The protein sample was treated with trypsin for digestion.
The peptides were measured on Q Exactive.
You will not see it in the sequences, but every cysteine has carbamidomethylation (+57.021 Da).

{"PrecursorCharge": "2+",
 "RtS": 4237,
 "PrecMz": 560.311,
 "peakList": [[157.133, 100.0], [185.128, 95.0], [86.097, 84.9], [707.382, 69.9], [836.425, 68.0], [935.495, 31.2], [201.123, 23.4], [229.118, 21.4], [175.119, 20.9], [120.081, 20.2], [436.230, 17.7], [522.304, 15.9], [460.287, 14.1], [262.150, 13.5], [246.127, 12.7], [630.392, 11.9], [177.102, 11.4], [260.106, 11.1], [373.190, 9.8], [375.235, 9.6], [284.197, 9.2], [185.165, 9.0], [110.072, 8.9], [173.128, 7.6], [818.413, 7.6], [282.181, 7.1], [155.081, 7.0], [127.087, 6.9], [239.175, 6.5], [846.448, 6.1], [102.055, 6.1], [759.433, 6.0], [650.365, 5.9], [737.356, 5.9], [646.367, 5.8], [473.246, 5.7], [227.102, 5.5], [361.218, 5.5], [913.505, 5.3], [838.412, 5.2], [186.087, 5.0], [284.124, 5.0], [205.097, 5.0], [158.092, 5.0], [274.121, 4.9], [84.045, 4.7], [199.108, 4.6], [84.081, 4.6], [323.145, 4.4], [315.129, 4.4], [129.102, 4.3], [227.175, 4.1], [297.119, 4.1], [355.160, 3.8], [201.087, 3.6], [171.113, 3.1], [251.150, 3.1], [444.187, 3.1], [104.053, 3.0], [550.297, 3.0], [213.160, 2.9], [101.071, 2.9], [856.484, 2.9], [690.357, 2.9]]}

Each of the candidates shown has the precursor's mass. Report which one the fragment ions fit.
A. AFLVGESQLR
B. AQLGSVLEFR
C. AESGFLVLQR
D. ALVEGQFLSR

ALVEGQFLSR, labeled D. In terms of matched b and y ions, the counts are 1 for A, 1 for B, 2 for C and 10 for D.

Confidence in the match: 99%
Annotated peaks:
175.12  y1 +R
262.15  y2 +S
375.24  y3 +L
522.30  y4 +F
650.37  y5 +Q
707.38  y6 +G
836.43  y7 +E
935.50  y8 +V
185.13  b2 +AL
284.20  b3 +V
158.09  y1-NH3
690.36  y6-NH3
818.41  y7-H2O
157.13  a2
173.13  internal-LS-CO
185.17  internal-LV-CO
186.09  internal-GQ
201.12  internal-LS
213.16  internal-LV
229.12  internal-VE
297.12  internal-EGQ-H2O
315.13  internal-EGQ
84.05  imm. E-H2O
86.10  imm. L/I
101.07  imm. Q
102.06  imm. E
120.08  imm. F
Likely co-fragmented peptide: HGGAIPIVPTSEFQAR, 3+, precursor 560.63. Ions: b4 323.15, b5 436.23, b7 646.37, y6 737.36